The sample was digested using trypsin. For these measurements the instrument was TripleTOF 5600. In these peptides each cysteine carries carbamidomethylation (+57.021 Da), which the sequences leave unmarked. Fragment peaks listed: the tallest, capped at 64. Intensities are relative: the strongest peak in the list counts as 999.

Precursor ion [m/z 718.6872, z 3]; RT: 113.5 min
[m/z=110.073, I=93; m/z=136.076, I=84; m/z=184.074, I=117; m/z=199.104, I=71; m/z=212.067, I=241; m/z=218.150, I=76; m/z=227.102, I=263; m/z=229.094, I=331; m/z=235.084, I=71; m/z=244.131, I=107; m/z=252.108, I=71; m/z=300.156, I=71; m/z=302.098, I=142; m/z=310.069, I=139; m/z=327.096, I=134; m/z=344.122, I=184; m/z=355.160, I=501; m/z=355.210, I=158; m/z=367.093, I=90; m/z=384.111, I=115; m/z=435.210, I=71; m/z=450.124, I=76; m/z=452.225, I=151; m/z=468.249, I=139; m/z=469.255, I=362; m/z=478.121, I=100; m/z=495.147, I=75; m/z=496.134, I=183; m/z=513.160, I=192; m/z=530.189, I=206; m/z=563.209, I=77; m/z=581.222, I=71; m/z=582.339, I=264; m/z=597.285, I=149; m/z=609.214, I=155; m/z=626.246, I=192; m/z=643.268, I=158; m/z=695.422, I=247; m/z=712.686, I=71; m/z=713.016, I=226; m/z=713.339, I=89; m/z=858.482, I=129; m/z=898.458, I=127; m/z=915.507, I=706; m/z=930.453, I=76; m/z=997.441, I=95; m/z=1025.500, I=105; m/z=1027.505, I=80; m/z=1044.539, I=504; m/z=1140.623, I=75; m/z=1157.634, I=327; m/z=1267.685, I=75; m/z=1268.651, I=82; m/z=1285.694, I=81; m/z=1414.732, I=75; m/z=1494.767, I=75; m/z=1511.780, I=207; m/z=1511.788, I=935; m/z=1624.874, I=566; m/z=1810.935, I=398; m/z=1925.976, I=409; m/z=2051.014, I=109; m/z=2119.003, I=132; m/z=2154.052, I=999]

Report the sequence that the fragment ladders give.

The precursor at m/z 718.6872 with charge 3+ has a neutral mass of 2153.040 Da.

The y-ion series, read from the C-terminus, with a start of 19.018 (water plus a proton):
y2 218.150: +199.132 = perhaps A + K (order unknown)
y3 355.210: +137.060 = H
y4 469.255: +114.045 = N
y5 582.339: +113.084 = L/I
y6 695.422: +113.083 = L/I
y7 858.482: +163.060 = Y
y8 915.507: +57.025 = G
y9 1044.539: +129.032 = E
y10 1157.634: +113.095 = L/I
y11 1285.694: +128.060 = Q
y12 1414.732: +129.038 = E
y13 1511.788: +97.056 = P
y14 1624.874: +113.086 = L/I
y ion 1810.935: +186.061 = perhaps W, or A + D, or E + G (order unknown)
y ion 1925.976: +115.041 = D
Final y -> MH+: 228.07 = a gap consistent with N + N

Here is the b series, read from the N-terminus and starting from a proton (1.007):
b2 229.094: +228.087 = perhaps M + P, or N + N (order unknown)
b3 344.122: +115.028 = D
b ion 530.189: +186.067 = perhaps W, or A + D, or E + G (order unknown)
b ion 643.268: +113.079 = L/I

The steps fix [228.087 Da]D[186.067 Da]LPEQLEGYLLNH[199.132 Da], where a mass stands for residues that they leave open. L = Leu or Ile.

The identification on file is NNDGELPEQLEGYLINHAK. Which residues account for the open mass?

228.087 = NN (calculated 228.086)
186.067 = GE (calculated 186.064)
199.132 = AK (calculated 199.132)
The peptide's calculated mass is 2153.039 Da.

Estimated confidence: very high, 99%
Fragment ions: 110.07: imm. H; 136.08: imm. Y; 212.07: b(2)-NH3; 218.15: y(2); 227.10: int(PE); 229.09: b(2); 252.11: int(NH); 300.16: int(GEL); 302.10: int(DGE); 327.10: b(3)-NH3; 344.12: b(3); 355.16: int(PEQ); 355.21: y(3); 384.11: b(4)-NH3; 452.23: y(4)-NH3; 468.25: int(LPEQ); 469.26: y(4); 513.16: b(5)-NH3; 530.19: b(5); 582.34: y(5); 597.29: int(PEQLE); 626.25: b(6)-NH3; 643.27: b(6); 695.42: y(6); 712.69: precursor-H2O^3; 713.02: precursor-NH3^3; 858.48: y(7); 915.51: y(8); 1044.54: y(9); 1157.63: y(10); 1267.69: y(11)-H2O; 1285.69: y(11); 1414.73: y(12); 1494.77: y(13)-NH3; 1511.79: y(13); 1624.87: y(14); 1810.94: y(16); 1925.98: y(17); 2154.05: precursor